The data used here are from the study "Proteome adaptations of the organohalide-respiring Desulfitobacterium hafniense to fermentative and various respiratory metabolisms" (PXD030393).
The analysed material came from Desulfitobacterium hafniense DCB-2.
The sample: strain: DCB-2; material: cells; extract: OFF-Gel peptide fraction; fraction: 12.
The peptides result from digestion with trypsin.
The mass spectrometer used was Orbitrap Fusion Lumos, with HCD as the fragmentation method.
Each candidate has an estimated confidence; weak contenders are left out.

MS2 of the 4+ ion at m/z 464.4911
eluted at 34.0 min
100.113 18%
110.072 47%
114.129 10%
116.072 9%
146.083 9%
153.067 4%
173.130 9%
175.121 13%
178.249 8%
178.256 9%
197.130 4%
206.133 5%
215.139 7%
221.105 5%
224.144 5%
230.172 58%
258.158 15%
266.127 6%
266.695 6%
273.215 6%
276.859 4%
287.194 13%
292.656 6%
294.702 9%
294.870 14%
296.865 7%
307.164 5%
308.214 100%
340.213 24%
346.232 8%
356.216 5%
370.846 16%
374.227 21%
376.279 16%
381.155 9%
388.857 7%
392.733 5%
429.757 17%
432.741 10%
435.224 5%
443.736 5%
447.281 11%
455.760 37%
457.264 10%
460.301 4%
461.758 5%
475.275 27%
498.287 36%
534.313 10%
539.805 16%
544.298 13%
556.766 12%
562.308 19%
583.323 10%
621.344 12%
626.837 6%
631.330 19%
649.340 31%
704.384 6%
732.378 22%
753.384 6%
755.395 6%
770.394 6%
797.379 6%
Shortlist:
1. [TMT6plex]-GSTSSM[Oxidation]HQDM[Oxidation]RK[TMT6plex] (confidence 0.99)
Mods: a TMT 6/10/11-plex tag on the N-terminus, oxidation on M6, oxidation on M10 and a TMT 6/10/11-plex tag on K12; Calculated mass: 1853.9130 Da; Intensity explained: 57%; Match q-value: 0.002; Order not shown by the fragments: M6-H7, Q8-D9
Fragment annotation: imm. H = 110.072, intact tag = 230.172, y(2) 2+ = 266.695, b(1) = 287.194, y(3)-CH4SO 2+ = 308.214, y(3) 2+ = 340.213, a(2) = 346.232, b(2)-H2O = 356.216, b(2) = 374.227, y(1) = 376.279, internal HQD = 381.155, y(5)-CH4SO 2+ = 429.757, a(3) = 447.281, b(3)-H2O = 457.264, y(5) 2+ = 461.758, b(3) = 475.275, a(4) = 534.313, b(4)-H2O = 544.298, b(4) = 562.308, a(5) = 621.344, b(5)-H2O = 631.330, b(5) = 649.340, b(6)-CH4SO = 732.378